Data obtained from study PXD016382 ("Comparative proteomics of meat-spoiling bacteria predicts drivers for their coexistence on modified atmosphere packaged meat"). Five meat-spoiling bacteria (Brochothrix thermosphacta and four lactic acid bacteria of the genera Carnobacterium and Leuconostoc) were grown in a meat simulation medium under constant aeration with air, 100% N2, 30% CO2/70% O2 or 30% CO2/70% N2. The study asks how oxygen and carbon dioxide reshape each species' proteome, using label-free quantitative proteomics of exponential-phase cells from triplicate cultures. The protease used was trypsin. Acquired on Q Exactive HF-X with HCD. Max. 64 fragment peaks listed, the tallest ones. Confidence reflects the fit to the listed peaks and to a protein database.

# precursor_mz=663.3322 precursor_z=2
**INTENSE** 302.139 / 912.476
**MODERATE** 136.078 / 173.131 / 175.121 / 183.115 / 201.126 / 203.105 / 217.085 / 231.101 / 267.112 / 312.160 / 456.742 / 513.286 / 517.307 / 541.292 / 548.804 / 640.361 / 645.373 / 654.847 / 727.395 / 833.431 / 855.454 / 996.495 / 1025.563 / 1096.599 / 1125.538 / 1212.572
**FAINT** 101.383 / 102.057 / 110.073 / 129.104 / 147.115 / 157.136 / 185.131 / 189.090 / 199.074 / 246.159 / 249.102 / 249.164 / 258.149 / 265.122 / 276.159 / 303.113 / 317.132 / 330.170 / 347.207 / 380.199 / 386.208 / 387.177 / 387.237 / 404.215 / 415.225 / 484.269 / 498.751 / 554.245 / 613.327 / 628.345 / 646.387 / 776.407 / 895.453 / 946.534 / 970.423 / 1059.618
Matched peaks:
102.057 immonium E
129.104 y1-H2O
136.078 immonium Y
147.115 y1
173.131 a2
183.115 b2-H2O
201.126 b2
258.149 y2-H2O
276.159 y2
312.160 b3-H2O
317.132 int. GMQ
330.170 b3
386.208 y3-H2O
404.215 y3
498.751 y8^2
517.307 y4
628.345 y5-NH3
776.407 y6
833.431 y7
996.495 y8
1125.538 y9
1212.572 y10
Best match: ISEYGMQLQEK
ID confidence: 0.99
Elemental formula: C57H92N14O20S
Calculated mass: 1324.6333 Da
Precursor mass error: +12.5 ppm
Order not shown by the fragments: M6-Q7